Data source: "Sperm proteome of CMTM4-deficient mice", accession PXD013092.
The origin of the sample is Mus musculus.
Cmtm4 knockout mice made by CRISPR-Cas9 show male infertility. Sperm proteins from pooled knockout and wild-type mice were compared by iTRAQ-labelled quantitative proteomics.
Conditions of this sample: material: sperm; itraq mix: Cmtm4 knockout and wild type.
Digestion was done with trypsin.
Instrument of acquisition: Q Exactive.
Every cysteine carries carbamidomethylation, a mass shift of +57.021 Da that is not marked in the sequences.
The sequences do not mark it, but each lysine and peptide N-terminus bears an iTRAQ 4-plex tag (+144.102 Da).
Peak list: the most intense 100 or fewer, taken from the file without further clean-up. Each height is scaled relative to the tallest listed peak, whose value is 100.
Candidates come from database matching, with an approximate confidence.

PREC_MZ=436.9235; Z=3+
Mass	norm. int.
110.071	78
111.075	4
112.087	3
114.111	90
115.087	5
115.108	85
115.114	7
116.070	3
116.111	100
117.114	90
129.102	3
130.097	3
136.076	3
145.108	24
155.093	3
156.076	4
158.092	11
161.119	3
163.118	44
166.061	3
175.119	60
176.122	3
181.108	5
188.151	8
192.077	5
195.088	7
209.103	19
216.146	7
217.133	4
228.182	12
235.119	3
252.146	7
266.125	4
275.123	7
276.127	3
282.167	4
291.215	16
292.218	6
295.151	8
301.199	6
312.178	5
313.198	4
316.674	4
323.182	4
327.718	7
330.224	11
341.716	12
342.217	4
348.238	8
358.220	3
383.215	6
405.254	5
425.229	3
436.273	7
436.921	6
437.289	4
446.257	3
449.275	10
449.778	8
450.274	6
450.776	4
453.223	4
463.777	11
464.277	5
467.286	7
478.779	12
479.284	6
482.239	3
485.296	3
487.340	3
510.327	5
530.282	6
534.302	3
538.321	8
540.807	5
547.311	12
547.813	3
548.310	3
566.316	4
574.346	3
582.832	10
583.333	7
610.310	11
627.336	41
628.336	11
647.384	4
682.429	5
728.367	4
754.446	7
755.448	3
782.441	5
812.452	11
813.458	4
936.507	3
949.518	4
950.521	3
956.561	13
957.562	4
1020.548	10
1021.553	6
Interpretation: AHGKPFAHR
Chance of being right: 99%
Formula: C54[13C]6H93N19[15N]2O12
Calculated monoisotopic mass: 1307.7455 Da
Share of listed intensity explained: 70%
Bond coverage: 7 of 8
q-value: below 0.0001
Protein match: Delta-1-pyrroline-5-carboxylate synthase (Aldh18a1, Q9Z110)
Precursor neutral mass: 1307.749 Da
Stretches of unproven order: G3-K4
Fragment annotation: 110.071 immonium H, 111.075 immonium H iso1, 112.087 immonium R-NH3, 114.111 reporter, 115.108 reporter, 115.114 reporter, 116.111 reporter, 117.114 reporter, 145.108 cleaved tag, 158.092 y1-NH3, 175.119 y1, 176.122 y1 iso1, 181.108 int AH-CO, 188.151 a1, 195.088 int HG, 209.103 int AH, 216.146 b1, 295.151 y2-NH3, 312.178 y2, 330.224 int GK, 341.716 b4++, 342.217 b4++ iso1, 383.215 y3, 436.921 precursor+++, 453.223 int PFAH, 463.777 b6++, 464.277 b6++ iso1, 467.286 int HGK, 478.779 y7++, 479.284 y7++ iso1, 530.282 y4, 547.311 y8++, 547.813 y8++ iso1, 548.310 y8++ iso2, 574.346 int GKPF, 610.310 y5-NH3, 627.336 y5, 628.336 y5 iso1, 682.429 b4, 956.561 y7, 957.562 y7 iso1